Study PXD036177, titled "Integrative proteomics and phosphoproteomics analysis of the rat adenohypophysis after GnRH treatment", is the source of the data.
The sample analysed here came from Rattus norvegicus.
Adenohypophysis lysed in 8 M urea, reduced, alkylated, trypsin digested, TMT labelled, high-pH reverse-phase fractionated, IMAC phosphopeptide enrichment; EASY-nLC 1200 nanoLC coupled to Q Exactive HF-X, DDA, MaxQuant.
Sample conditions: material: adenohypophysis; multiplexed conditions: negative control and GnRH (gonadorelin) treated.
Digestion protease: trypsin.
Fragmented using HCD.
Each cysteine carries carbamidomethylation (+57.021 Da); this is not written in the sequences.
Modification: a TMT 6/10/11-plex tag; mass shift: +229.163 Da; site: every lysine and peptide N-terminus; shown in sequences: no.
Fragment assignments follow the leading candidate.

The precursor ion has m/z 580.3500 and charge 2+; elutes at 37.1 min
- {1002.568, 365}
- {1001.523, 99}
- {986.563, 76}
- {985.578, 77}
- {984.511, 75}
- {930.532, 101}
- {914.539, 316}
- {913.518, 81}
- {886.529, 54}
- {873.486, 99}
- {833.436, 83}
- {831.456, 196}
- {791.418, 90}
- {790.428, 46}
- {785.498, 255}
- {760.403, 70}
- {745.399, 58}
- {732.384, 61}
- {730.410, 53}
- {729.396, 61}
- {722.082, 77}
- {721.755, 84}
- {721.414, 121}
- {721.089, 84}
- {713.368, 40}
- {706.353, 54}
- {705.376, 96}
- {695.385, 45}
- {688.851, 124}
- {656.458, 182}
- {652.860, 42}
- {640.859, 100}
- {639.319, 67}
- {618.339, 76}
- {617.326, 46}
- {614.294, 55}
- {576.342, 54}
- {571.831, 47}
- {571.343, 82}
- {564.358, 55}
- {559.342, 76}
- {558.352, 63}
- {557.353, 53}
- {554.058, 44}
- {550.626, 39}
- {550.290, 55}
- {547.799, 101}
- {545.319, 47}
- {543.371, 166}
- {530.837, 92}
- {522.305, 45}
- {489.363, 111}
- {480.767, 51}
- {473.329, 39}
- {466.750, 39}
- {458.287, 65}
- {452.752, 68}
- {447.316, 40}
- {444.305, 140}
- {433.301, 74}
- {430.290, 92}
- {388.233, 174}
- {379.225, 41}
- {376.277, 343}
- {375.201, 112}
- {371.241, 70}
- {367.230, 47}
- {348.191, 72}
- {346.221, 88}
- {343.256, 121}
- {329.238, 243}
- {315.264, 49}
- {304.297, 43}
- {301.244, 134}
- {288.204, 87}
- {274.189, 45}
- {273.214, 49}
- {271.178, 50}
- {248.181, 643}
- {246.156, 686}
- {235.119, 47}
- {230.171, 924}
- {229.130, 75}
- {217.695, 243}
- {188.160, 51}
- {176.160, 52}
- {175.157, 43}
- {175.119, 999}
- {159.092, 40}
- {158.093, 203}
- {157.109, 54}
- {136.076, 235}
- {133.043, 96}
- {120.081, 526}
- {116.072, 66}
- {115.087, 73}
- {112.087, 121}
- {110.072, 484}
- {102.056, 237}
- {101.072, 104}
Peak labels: 175.119 [y1 +R], 246.156 [y2 +A], 375.201 [y3 +E], 617.326 [y5 +LE], 730.410 [y6 +L], 831.456 [y7 +T], 329.238 [b1 +V], 430.290 [b2 +T], 543.371 [b3 +L], 656.458 [b4 +L], 785.498 [b5 +E], 914.539 [b6 +E], 985.578 [b7 +A], 157.109 [y1-18], 158.093 [y1-17], 229.130 [y2-17], 301.244 [a1], 571.343 [prec-18^2], 571.831 [prec-17^2], 102.056 [imm E], 112.087 [imm R-17], 230.171 [cleaved tag]
Peptide: VTLLEEAR (firm, 99%)
Theoretical neutral mass: 1158.6811 Da
Precursor error: +3.7 ppm
Explained intensity: 40%